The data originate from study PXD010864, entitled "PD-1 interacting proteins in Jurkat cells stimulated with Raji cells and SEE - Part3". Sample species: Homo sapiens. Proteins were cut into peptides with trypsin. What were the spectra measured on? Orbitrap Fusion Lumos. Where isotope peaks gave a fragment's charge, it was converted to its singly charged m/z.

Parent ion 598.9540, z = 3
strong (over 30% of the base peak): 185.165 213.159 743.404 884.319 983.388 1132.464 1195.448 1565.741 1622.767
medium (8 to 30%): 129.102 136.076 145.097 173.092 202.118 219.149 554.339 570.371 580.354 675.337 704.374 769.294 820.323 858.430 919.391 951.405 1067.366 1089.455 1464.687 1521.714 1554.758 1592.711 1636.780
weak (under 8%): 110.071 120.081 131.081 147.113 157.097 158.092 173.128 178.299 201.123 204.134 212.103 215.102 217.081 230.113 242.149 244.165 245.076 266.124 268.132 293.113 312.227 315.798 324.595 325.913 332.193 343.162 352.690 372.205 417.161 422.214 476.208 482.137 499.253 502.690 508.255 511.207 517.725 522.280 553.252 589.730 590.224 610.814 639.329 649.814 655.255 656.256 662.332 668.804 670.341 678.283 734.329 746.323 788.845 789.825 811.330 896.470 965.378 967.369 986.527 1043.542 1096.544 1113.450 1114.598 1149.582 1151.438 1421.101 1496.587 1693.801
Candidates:
1. [Carbamidomethyl]-TATDEAYKDPSNLQGK (0.60)
2. TATD[Carbamidomethyl]EAYKDPSNLQGK (0.10)
Identified fragments for the leading candidate:
ion	m/z
y1-H2O	129.102
a1	131.081
Imm-Y	136.076
y1	147.113
a2	202.118
y2	204.134
b2-H2O	212.103
b2	230.113
y3	332.193
y7^2	372.205
internal-ATDE	417.161
b9-H2O^2	517.725
y11^2	610.814
y12^2	675.337
y7	743.404
y8	858.430
y9	986.527
y10	1149.582
y13	1464.687
y14	1565.741
y15	1636.780